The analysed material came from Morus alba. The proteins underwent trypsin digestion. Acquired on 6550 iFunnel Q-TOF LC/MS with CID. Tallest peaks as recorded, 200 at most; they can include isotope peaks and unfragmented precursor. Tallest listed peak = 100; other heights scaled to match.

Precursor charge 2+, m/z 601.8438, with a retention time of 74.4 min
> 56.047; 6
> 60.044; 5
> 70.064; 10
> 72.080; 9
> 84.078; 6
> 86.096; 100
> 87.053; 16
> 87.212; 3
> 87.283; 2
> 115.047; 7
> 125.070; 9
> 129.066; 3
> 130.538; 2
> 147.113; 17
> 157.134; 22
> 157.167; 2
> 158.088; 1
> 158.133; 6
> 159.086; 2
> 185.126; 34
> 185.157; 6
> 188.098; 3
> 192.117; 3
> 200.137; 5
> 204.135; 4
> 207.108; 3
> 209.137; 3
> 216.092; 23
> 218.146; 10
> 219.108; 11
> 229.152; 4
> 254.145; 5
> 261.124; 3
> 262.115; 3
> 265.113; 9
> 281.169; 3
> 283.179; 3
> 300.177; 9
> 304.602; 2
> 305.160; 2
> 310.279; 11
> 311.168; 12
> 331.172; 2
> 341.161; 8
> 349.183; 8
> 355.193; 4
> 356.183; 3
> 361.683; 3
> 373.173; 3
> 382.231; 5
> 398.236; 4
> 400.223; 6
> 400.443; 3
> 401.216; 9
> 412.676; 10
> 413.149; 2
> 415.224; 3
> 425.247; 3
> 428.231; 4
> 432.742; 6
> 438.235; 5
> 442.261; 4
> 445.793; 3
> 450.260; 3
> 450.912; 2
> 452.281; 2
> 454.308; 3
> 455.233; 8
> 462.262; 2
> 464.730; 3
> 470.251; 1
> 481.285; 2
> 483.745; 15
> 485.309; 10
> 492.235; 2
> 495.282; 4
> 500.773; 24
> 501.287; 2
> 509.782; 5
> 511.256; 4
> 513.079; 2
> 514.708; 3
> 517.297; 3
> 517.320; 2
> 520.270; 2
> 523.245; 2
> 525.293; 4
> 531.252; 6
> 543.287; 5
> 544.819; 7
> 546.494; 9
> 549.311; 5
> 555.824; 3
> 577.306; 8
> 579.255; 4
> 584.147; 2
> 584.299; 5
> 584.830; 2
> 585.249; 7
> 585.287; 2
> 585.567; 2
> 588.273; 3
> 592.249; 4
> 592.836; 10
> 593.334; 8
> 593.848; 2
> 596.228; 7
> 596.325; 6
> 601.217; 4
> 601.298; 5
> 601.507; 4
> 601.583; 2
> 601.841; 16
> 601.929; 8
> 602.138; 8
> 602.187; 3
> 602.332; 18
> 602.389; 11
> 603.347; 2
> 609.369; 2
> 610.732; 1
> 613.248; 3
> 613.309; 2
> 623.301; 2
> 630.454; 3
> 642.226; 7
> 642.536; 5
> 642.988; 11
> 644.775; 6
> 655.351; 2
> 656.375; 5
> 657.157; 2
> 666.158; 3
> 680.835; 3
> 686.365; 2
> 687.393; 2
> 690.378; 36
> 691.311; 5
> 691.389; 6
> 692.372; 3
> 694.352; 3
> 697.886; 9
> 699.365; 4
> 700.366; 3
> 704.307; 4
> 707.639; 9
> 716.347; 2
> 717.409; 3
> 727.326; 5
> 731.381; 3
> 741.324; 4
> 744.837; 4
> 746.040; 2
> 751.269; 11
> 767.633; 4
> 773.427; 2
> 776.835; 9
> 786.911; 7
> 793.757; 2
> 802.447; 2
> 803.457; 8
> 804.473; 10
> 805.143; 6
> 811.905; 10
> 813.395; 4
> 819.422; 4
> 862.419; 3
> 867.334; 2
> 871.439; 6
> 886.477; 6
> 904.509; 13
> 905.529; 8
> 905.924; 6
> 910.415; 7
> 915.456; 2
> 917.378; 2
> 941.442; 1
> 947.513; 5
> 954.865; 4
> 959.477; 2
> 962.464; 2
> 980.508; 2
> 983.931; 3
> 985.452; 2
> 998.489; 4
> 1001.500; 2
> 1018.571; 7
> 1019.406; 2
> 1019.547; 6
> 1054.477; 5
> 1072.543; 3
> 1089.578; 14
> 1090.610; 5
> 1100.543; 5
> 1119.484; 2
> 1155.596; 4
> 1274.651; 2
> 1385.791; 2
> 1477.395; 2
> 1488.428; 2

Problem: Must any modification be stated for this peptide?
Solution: No, there is none to report.

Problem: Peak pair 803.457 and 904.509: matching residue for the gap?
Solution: The gap amounts to 101.052; the matching residue is threonine (T) at residue mass 101.048.

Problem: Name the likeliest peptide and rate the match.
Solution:
- IANTILDLMAK, probability 99%

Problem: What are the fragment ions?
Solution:
86.096 imm L/I
690.378 y6
185.126 b2
500.773 y9-H2O++
157.134 a2
147.113 y1
601.841 p++
87.053 imm N
1089.578 y10
904.509 y8
218.146 y2
592.836 p-H2O++
577.306 y5
593.334 p-H2O++ isotope
349.183 y3
803.457 y7
1018.571 y9
400.223 b4
509.782 y9++
200.137 y2-H2O
442.261 int. NTIL
495.282 b5-H2O
1072.543 y10-NH3
462.262 y4
609.369 b6-NH3

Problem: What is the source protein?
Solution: Protein SRG1 (L484_015629, W9QY27, Morus notabilis), residues 185 to 195.

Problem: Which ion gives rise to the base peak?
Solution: The peak at m/z 86.096 belongs to imm L/I, i.e. the immonium ion of leucine or isoleucine.

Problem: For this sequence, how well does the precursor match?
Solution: The calculated m/z equals 601.8443; accordingly, the error equals -0.8 ppm.

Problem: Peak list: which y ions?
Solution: y1, y2, y3, y4, y5, y6, y7, y8, y9 and y10.